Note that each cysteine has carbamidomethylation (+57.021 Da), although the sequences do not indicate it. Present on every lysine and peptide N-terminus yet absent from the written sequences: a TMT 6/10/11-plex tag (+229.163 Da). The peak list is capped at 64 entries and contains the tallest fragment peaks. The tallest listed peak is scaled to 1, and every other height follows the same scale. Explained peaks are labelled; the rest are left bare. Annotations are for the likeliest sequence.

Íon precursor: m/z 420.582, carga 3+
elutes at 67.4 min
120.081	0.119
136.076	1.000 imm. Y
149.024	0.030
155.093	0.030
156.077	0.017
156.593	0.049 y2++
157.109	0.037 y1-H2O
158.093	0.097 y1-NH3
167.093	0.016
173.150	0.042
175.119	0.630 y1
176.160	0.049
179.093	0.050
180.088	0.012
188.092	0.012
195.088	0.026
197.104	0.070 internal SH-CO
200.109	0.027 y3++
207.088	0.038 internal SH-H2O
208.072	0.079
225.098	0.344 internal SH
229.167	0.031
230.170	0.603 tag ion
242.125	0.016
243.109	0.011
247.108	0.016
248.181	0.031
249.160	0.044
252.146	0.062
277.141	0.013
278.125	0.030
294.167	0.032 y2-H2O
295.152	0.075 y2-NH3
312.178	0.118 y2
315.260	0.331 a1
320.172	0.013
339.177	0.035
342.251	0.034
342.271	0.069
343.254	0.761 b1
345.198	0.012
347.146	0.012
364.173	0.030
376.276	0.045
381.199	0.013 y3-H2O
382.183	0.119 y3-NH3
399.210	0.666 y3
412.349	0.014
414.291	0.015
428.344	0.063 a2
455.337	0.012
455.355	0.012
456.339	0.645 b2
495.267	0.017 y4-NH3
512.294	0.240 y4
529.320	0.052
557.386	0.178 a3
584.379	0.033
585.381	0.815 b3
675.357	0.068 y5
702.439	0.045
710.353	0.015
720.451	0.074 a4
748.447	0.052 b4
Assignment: ILEYISHR
How sure: 99%
Calculated mass: 1258.7237 Da
Intensity explained: 86%
Bond coverage: 7 of 7
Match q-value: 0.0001
Protein's organism: Mus musculus
Observed mass: 1258.724 Da

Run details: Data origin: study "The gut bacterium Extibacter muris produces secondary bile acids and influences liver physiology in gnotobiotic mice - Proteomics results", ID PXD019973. Organism: Mus musculus. The sample: material: liver. Digested with trypsin. MS/MS acquired on Q Exactive HF.